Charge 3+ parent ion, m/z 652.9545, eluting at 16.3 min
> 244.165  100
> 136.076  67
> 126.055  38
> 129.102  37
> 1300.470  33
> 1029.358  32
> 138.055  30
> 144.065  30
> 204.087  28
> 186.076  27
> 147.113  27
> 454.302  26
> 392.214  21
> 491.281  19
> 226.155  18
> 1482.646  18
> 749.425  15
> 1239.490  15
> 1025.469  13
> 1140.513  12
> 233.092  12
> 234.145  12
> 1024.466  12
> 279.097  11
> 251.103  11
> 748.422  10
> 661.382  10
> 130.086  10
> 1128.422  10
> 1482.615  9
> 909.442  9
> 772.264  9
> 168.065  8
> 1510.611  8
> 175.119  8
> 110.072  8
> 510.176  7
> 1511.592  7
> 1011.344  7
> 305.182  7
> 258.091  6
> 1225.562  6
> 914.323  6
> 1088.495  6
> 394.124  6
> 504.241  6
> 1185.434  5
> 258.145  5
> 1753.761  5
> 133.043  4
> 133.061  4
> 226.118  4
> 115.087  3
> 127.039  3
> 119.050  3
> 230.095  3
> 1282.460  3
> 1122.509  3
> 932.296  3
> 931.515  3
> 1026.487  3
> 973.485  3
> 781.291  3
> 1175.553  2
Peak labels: 147.11 [y1] | 244.17 [y2] | 454.30 [y4] | 973.49 [y9] | 1088.50 [y10] | 1225.56 [y11] | 1482.65 [y13] | 781.29 [b7] | 1185.43 [b11] | 1300.47 [b12] | 1510.61 [b14] | 129.10 [y1-H2O] | 130.09 [y1-NH3] | 226.16 [y2-H2O] | 1282.46 [b12-H2O] | 1482.62 [a14] | 138.06 [HexNAc fragment oxonium] | 144.07 [HexNAc fragment oxonium] | 168.07 [HexNAc-2H2O oxonium] | 186.08 [HexNAc-H2O oxonium] | 204.09 [HexNAc oxonium] | 1753.76 [Y0] | 230.10 [int. PC[Carbamidomethyl]-CO] | 258.09 [int. PC[Carbamidomethyl]] | 510.18 [int. PC[Carbamidomethyl]HD] | 110.07 [Imm-H] | 133.04 [Imm-C(cam)]
Likeliest peptide: GDVPC[Carbamidomethyl]HDTTSDDPIPK with O-linked sugar of composition HexNAc1 (+203.079 Da); the site is not settled
Probability: 90%

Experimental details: The sample is from Apis mellifera. Proteolysis: trypsin. MS instrument: Q Exactive.